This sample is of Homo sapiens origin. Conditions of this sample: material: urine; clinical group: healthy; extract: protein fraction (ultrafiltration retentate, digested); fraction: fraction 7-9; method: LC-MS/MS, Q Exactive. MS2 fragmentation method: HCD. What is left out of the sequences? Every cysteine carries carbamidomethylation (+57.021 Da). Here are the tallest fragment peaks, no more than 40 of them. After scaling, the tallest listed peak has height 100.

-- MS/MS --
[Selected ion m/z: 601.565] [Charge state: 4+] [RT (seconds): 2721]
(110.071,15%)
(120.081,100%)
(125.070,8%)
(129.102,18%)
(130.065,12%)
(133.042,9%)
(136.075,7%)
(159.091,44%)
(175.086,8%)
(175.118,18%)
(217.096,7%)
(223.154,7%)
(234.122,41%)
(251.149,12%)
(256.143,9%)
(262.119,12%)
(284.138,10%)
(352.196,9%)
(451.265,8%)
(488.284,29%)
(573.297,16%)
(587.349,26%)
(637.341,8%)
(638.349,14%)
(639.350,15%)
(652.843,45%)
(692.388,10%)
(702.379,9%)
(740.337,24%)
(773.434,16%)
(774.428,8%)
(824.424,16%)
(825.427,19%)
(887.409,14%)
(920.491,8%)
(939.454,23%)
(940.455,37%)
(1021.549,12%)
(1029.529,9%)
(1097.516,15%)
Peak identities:
692.388: y6
1021.549: y9 +DTL
652.843: y11 2+ +PW
702.379: y12 2+ +V
251.149: b2 +HI
352.196: b3 +T
740.337: b6 +LCD
887.409: b7 +F
129.102: y1-H2O
587.349: y5-H2O
223.154: a2
256.143: internal PW-CO
284.138: internal PW
110.071: imm H
120.081: imm F
133.042: imm C(cam)
159.091: imm W
Call: HITLCDFIVPWDTLSTTQKK (confidence 90%)
Modified residues: only the fixed ones | Elemental formula: C109H171N27O32S | Theoretical neutral mass: 2402.2304 Da | Matched intensity: 51% | Bond coverage: 8 of 19 | Protein match: Metalloproteinase inhibitor 2 (TIMP2, P16035) | Position in protein: 123-142 | Organism: Homo sapiens | Order not shown by the fragments: H1-I2, L4-D6, P10-W11, D12-L14, S15-K20